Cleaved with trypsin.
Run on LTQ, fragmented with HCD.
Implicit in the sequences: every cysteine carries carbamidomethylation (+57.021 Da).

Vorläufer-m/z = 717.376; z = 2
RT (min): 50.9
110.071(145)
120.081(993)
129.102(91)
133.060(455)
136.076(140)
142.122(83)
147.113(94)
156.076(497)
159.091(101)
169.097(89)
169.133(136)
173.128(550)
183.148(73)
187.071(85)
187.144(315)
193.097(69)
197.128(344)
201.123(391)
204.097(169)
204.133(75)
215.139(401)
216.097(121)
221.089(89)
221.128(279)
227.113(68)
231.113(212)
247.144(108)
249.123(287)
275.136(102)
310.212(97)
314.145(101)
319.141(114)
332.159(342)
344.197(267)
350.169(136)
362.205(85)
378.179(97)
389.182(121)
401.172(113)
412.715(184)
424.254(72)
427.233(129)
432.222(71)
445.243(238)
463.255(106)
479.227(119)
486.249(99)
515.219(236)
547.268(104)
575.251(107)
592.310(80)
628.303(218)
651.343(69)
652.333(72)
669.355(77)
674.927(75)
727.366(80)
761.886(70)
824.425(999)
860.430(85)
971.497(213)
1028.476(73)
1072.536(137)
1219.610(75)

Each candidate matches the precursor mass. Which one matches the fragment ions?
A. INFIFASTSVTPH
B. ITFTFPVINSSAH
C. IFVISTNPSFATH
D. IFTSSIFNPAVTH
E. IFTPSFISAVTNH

Answer: B
Ion types: b and y; matched: 1 for A, 16 for B, 1 for C, 4 for D and 4 for E.

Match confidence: almost certain, 99%
What each peak is:
156.076  y(1) +H
227.113  y(2) +A
314.145  y(3) +S
401.172  y(4) +S
515.219  y(5) +N
628.303  y(6) +I
727.366  y(7) +V
824.425  y(8) +P
412.715  y(8)++
971.497  y(9) +F
486.249  y(9)++
1072.536  y(10) +T
1219.610  y(11) +F
215.139  b(2) +IT
362.205  b(3) +F
463.255  b(4) +T
197.128  b(2)-H2O
344.197  b(3)-H2O
445.243  b(4)-H2O
592.310  b(5)-H2O
187.144  a(2)
221.128  int. TF-CO
231.113  int. TF-H2O
249.123  int. TF
310.212  int. PVI
332.159  int. TFT-H2O
350.169  int. TFT
424.254  int. PVIN
110.071  immonium H
120.081  immonium F